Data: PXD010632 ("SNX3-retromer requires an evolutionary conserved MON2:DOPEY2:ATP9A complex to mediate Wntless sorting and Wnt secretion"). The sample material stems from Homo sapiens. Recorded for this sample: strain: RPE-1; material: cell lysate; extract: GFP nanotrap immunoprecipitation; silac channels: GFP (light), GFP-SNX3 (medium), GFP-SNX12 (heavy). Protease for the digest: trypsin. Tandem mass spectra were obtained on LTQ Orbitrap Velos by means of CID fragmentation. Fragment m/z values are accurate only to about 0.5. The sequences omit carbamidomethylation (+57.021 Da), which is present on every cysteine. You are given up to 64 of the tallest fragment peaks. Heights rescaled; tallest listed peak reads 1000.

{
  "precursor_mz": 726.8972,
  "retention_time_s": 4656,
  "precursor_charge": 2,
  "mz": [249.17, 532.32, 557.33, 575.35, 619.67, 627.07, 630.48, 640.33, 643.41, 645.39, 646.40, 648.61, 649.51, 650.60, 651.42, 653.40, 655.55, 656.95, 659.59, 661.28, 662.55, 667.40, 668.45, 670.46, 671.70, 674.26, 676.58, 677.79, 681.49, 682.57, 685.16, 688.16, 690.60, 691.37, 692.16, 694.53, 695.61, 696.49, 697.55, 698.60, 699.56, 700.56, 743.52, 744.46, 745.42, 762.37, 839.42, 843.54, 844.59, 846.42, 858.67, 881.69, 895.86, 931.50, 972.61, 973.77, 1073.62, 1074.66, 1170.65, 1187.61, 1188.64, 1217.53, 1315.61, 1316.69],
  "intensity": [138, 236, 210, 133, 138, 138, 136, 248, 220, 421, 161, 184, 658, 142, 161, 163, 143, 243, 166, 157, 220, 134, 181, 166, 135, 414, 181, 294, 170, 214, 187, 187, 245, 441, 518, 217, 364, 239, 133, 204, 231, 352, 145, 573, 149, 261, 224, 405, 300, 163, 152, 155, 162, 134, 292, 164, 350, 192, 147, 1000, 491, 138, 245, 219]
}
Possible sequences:
1) HQNTEVVLYLAR[Label:13C(6)15N(4)] (99%)
Elemental formula: C58[13C]6H103N15[15N]4O19
Theoretical neutral mass: 1451.7760 Da
Error: +2.6 ppm
Intensity explained: 40%
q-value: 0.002
Protein: RNA polymerase-associated protein CTR9 homolog (CTR9, Q6PD62)
Stretches of unproven order: Y9-R12
Assignments: {"b(2)-NH3": 249.17, "y(4)": 532.32, "y(5)": 645.39, "y(5) 13C": 646.40, "y(11)-H2O^2": 649.51, "b(6)-H2O": 691.37, "y(6)": 744.46, "y(6) 13C": 745.42, "y(7)": 843.54, "y(8)": 972.61, "y(8) 13C": 973.77, "y(9)": 1073.62, "y(9) 13C": 1074.66, "y(10)-NH3": 1170.65, "y(10)": 1187.61, "y(10) 13C": 1188.64, "y(11)": 1315.61, "y(11) 13C": 1316.69}